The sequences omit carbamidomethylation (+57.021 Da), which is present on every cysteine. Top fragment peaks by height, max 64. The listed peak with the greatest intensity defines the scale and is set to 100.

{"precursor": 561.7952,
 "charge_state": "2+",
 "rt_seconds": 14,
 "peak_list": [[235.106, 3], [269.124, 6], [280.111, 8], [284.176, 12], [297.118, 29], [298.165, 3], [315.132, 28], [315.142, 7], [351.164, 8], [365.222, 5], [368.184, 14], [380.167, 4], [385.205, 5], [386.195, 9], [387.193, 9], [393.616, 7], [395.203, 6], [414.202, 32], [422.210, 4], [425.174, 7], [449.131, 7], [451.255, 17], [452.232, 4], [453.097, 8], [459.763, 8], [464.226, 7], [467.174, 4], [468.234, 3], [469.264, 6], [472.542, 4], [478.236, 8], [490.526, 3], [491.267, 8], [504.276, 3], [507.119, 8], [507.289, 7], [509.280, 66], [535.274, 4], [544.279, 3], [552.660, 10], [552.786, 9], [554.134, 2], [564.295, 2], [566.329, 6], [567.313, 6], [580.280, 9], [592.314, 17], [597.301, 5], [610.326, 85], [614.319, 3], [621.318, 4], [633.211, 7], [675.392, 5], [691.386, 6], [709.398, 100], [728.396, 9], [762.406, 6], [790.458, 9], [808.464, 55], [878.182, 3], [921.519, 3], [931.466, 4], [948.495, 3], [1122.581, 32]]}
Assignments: 284.18 -> y2 +HK, 509.28 -> y4 +PQ, 610.33 -> y5 +T, 709.40 -> y6 +V, 808.46 -> y7 +V, 315.13 -> b3 +EGQ, 414.20 -> b4 +V, 614.32 -> b6 +VT, 395.20 -> y3-17, 592.31 -> y5-18, 691.39 -> y6-18, 790.46 -> y7-18, 459.76 -> y8-18^2, 297.12 -> b3-18, 552.79 -> p-18^2, 464.23 -> int TPQH
Sequence: EGQVVTPQHK (firm)
Calculated monoisotopic mass: 1121.5829 Da
Intensity explained: 60%
Cleavages seen: 5 of 9
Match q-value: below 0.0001
Protein: Small ribosomal subunit protein mS26 (MRPS26, Q3SZ86)
Position in protein: 194-203
Neutral mass: 1121.576 Da
Stretches of unproven order: E1-Q3, P7-Q8, H9-K10

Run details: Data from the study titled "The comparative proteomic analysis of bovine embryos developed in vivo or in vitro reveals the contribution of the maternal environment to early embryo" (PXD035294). Organism of origin: Bos taurus. Digestion protease: trypsin. The instrument in this experiment was timsTOF.